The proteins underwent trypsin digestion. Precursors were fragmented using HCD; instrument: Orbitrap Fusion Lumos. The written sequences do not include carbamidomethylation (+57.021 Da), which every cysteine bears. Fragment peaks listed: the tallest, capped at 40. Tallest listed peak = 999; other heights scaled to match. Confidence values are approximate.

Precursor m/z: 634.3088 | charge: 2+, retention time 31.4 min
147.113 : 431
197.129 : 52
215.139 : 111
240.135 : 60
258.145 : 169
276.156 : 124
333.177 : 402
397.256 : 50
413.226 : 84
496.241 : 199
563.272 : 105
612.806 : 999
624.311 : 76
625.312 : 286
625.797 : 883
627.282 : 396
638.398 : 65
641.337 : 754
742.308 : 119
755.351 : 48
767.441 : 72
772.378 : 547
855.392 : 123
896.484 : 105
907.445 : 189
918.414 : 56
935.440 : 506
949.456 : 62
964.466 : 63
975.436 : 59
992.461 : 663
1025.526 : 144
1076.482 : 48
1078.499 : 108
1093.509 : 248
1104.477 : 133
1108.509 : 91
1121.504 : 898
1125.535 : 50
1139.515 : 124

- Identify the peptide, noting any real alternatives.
  (carb)-VNRLDMYGEK (prob. 0.90)

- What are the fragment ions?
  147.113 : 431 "y1+"
197.129 : 52 "unassigned"
215.139 : 111 "unassigned"
240.135 : 60 "unassigned"
258.145 : 169 "y2-H2O+"
276.156 : 124 "y2+"
333.177 : 402 "y3+"
397.256 : 50 "unassigned"
413.226 : 84 "b3+"
496.241 : 199 "y4+"
563.272 : 105 "y9++"
612.806 : 999 "unassigned"
624.311 : 76 "b5-NH3+"
625.312 : 286 "unassigned"
625.797 : 883 "precursor-NH3++"
627.282 : 396 "y5+"
638.398 : 65 "unassigned"
641.337 : 754 "b5+"
742.308 : 119 "y6+"
755.351 : 48 "b6-NH3+"
767.441 : 72 "unassigned"
772.378 : 547 "b6+"
855.392 : 123 "y7+"
896.484 : 105 "unassigned"
907.445 : 189 "a7+"
918.414 : 56 "b7-NH3+"
935.440 : 506 "b7+"
949.456 : 62 "unassigned"
964.466 : 63 "a8+"
975.436 : 59 "b8-NH3+"
992.461 : 663 "b8+"
1025.526 : 144 "unassigned"
1076.482 : 48 "unassigned"
1078.499 : 108 "unassigned"
1093.509 : 248 "a9+"
1104.477 : 133 "b9-NH3+"
1108.509 : 91 "y9-NH3+"
1121.504 : 898 "b9+"
1125.535 : 50 "y9+"
1139.515 : 124 "unassigned"

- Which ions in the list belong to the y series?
  y1, y2, y3, y4, y5, y6, y7 and y9.

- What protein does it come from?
  AP-3 complex subunit mu-1 (AP3M1, Q9Y2T2, Homo sapiens), residues 389 to 398 (shared; other genes: 3).

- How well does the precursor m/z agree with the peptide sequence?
  From the calculated m/z, 634.3086, an error of +0.3 ppm follows.

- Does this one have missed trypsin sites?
  Uncut after R3; total 1.